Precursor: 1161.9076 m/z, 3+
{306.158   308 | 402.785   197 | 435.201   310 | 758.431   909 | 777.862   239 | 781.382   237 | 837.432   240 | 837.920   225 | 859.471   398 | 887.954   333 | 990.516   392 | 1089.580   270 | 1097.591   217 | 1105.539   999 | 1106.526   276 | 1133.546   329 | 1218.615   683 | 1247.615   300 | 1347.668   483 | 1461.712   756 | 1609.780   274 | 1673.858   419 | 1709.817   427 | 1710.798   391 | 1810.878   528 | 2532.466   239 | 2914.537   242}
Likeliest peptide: not identified
Precursor neutral mass: 3482.701 Da

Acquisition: Organisms in this study: Leishmania tarentolae and Trypanosoma cruzi cruzi. The spectra were recorded on Q Exactive.